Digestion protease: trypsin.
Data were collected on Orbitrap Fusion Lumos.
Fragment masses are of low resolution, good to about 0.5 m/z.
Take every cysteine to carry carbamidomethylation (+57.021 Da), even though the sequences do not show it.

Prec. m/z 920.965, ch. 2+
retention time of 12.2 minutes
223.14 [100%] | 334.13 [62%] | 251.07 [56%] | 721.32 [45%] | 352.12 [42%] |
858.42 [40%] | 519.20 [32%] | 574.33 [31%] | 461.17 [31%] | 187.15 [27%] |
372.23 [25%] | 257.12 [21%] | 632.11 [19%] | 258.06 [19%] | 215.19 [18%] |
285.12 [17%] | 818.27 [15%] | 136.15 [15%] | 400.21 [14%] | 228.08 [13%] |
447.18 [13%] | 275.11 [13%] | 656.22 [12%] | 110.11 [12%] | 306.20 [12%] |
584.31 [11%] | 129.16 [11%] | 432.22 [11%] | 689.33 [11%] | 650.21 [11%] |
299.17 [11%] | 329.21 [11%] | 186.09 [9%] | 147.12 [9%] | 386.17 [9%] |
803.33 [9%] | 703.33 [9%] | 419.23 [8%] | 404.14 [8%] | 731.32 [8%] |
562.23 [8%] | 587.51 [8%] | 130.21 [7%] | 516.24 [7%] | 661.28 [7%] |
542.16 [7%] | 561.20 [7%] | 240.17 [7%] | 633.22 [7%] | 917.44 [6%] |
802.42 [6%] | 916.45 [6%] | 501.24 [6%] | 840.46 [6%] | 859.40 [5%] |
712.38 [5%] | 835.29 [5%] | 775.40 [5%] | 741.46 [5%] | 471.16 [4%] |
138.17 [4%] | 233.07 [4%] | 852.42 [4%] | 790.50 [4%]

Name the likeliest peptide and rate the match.
SYTLNAVSFHFLGEQK
Confidence: confident, 99%

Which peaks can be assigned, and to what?
y1 +K 147.12
y2 +Q 275.11
y3 +E 404.14
y4 +G 461.17
y5 +L 574.33
y6 +F 721.32
y7 +H 858.42
b2 +SY 251.07
b3 +T 352.12
b6 +LNA 650.21
y2-H2O 257.12
y3-H2O 386.17
y6-H2O 703.33
y7-H2O 840.46
b2-H2O 233.07
b3-H2O 334.13
b4-H2O 447.18
b5-H2O 561.20
b5-NH3 562.23
b7-H2O 731.32
a2 223.14
immonium H 110.11
immonium Y 136.15
y7 M+1 859.40

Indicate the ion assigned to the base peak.
For m/z 223.14, the assignment is a2: the first 2 residues (SY), charge 1+, minus CO.